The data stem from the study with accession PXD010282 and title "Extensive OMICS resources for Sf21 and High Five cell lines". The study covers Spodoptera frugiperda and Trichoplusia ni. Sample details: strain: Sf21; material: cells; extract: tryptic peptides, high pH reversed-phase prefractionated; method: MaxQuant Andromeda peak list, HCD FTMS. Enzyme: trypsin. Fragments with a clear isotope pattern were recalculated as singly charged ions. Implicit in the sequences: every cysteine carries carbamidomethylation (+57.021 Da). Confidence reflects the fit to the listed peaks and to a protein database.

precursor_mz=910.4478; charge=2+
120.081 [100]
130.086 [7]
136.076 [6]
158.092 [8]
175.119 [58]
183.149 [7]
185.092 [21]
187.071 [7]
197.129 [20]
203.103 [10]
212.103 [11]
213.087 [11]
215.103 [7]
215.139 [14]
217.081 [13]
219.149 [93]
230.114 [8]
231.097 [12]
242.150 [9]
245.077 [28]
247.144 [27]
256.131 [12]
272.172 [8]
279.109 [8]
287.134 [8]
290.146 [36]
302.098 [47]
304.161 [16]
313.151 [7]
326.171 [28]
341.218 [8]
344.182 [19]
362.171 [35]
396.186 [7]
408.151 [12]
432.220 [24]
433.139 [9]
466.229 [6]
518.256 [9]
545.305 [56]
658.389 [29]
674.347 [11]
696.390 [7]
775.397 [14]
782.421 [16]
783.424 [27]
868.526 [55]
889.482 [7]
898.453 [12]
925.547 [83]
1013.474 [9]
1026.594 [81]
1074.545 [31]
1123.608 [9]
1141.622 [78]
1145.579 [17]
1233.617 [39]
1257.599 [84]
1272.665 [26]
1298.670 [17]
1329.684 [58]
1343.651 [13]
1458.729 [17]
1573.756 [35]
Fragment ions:
mz,ion
175.119,y1 +R
304.161,y2 +E
432.220,y3 +Q
545.305,y4 +L
658.389,y5 +I
868.526,y7 +PI
925.547,y8 +G
1026.594,y9 +T
1141.622,y10 +D
1272.665,y11 +M
1329.684,y12 +G
1458.729,y13 +E
1573.756,y14 +D
247.144,b2 +FV
362.171,b3 +D
158.092,y1-NH3
287.134,y2-NH3
1123.608,y10-H2O
219.149,a2
187.071,int(EG)
215.103,int(VD)
217.081,int(DT)
242.150,int(LQ)
245.077,int(DE)
256.131,int(TGP)
302.098,int(DEG)
433.139,int(DEGM)
120.081,imm F
Assignment: FVDEGMDTGPIILQER
How sure: firm
Modified residues: none | Molecular formula: C79H126N20O27S | Theoretical neutral mass: 1818.8822 Da | Precursor mass error: -0.6 ppm | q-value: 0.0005 | Peptide ends: one end was not made by the enzyme | Stretches of unproven order: F1-V2, P10-I11